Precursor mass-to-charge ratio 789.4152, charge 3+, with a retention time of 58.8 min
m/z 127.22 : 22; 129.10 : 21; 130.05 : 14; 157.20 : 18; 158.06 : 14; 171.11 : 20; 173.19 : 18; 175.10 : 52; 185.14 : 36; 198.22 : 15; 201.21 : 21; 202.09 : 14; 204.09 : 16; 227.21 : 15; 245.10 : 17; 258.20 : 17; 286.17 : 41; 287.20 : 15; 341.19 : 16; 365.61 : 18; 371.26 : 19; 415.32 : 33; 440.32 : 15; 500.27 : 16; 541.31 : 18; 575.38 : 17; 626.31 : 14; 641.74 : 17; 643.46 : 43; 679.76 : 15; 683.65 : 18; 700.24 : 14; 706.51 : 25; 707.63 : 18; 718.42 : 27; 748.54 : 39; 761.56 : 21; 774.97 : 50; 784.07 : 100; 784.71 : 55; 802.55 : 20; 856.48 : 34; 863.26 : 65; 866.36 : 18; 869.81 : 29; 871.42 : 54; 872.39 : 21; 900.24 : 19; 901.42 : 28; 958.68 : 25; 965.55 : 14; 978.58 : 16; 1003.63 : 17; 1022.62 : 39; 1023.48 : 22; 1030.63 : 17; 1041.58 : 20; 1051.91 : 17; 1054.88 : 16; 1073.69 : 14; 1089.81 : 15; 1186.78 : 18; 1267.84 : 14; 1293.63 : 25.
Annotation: 129.10 (a1) | 157.20 (y1-H2O) | 175.10 (y1) | 245.10 (y2-NH3) | 258.20 (a2) | 286.17 (b2) | 415.32 (b3) | 500.27 (y5-NH3 or a4) | 575.38 (y16+++) | 626.31 (b5-NH3) | 641.74 (b11++) | 643.46 (b5) | 706.51 (b12++) | 748.54 (y14++) | 856.48 (y8) | 871.42 (b7) | 872.39 (b7 13C) | 1003.63 (b18++)
Top candidate: REELDVEGPRTEVPELVGVSR (0.99)
Modifications: none
Mass error: +0.0 ppm
Cleavages seen: 9 of 20
Source protein: Aminopeptidase N (MSMEI_4573, I7FI17)
Species: Mycolicibacterium smegmatis
Neutral mass: 2365.224 Da
Residues whose order the peaks leave open: R1-E2, L4-D5, V6-E7, G8-T11, P14-G18, V19-S20

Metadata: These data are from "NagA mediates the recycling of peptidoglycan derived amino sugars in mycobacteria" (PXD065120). The sample is from Mycolicibacterium smegmatis. enzyme=trypsin. Spectra from Orbitrap Fusion. Fragment masses are of low resolution, good to about 0.5 m/z.